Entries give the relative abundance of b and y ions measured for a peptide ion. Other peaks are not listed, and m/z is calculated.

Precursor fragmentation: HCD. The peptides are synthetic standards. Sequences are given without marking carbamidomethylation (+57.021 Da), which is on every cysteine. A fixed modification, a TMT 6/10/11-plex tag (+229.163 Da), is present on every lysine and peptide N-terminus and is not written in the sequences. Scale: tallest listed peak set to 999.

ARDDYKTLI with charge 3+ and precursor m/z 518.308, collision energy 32
132.102 : 50 = y1
229.158 : 20 = b2^2
245.186 : 50 = y2
286.671 : 180 = b3^2
344.185 : 999 = b4^2
425.716 : 30 = b5^2
572.335 : 10 = b3
604.345 : 40 = b6^2
654.869 : 30 = b7^2
687.362 : 20 = b4
703.492 : 30 = y4
711.411 : 30 = b8^2
866.555 : 200 = y5
981.582 : 40 = y6

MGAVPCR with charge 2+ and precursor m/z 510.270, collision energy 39
175.119 : 859 = y1
335.150 : 30 = y2
361.211 : 180 = b1
418.232 : 180 = b2
432.202 : 310 = y3
489.269 : 979 = b3
531.271 : 60 = y4
588.338 : 999 = b4
602.308 : 60 = y5
659.329 : 350 = y6
845.421 : 90 = b6

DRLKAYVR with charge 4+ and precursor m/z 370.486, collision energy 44
175.119 : 999 = y1
251.153 : 200 = b2^2
274.187 : 250 = y2
324.552 : 70 = b4^3
345.197 : 450 = b1
348.231 : 40 = b5^3
378.915 : 40 = y7^3
433.276 : 150 = y5^2
437.251 : 310 = y3
489.819 : 110 = y6^2
508.288 : 509 = y4
614.382 : 140 = b3

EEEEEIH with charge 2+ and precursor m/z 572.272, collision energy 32
156.077 : 999 = y1
269.161 : 170 = y2
359.213 : 20 = b1
398.203 : 20 = y3
488.255 : 30 = b2
617.298 : 60 = b3
746.341 : 120 = b4
875.383 : 609 = b5
988.467 : 300 = b6

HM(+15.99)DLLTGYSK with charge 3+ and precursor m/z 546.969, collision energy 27
313.689 : 70 = y3^2
315.149 : 629 = b3^2
367.229 : 40 = b1
371.691 : 999 = b4^2
376.276 : 250 = y1
392.724 : 90 = y5^2
428.233 : 310 = b5^2
463.308 : 739 = y2
478.757 : 200 = b6^2
507.268 : 260 = b7^2
588.800 : 20 = b8^2
626.371 : 310 = y3
629.291 : 190 = b3
632.316 : 20 = b9^2
683.393 : 639 = y4
742.376 : 300 = b4
784.440 : 539 = y5
855.460 : 230 = b5
897.524 : 60 = y6
956.507 : 30 = b6
1013.529 : 70 = b7

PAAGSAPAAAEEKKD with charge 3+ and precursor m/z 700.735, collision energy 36
398.260 : 609 = b2
424.784 : 330 = y3^2
469.297 : 699 = b3
489.305 : 450 = y4^2
491.303 : 290 = y2
526.319 : 210 = b4
553.827 : 140 = y5^2
589.345 : 150 = y6^2
613.351 : 400 = b5
624.864 : 130 = y7^2
684.388 : 999 = b6
708.909 : 719 = y9^2
744.427 : 220 = y10^2
805.451 : 130 = b13^2
816.454 : 300 = y12^2
848.561 : 190 = y3
851.972 : 310 = y13^2
852.478 : 679 = b8
887.491 : 100 = y14^2
923.515 : 100 = b9
977.603 : 140 = y4
994.552 : 100 = b10
1177.683 : 180 = y6
1416.810 : 250 = y9

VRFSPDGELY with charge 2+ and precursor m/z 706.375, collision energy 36
182.081 : 170 = y1
295.165 : 120 = y2
329.239 : 30 = b1
408.750 : 10 = b5^2
466.264 : 909 = b6^2
485.340 : 40 = b2
494.774 : 140 = b7^2
559.296 : 999 = b8^2
615.838 : 180 = b9^2
632.408 : 20 = b3
693.309 : 30 = y6
719.440 : 40 = b4
931.520 : 290 = b6
988.541 : 150 = b7
1083.510 : 20 = y9
1117.584 : 539 = b8
1230.668 : 40 = b9

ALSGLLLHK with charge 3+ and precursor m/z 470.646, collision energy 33
257.171 : 999 = y2^2
301.207 : 30 = b1
313.713 : 230 = y3^2
370.255 : 70 = y4^2
376.276 : 599 = y1
414.291 : 30 = b2
501.323 : 30 = b3
513.335 : 739 = y2
517.832 : 20 = b8^2
558.345 : 300 = b4
626.419 : 190 = y3
671.429 : 519 = b5
739.503 : 20 = y4
784.513 : 350 = b6
897.597 : 100 = b7

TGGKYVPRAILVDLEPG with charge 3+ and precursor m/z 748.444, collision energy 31
173.092 : 999 = y2
302.135 : 10 = y3
331.218 : 10 = b1
532.829 : 20 = b6^2
751.466 : 20 = b10^2
808.008 : 30 = b11^2
857.543 : 40 = b12^2
915.056 : 310 = b13^2
971.598 : 140 = b14^2
1036.119 : 739 = b15^2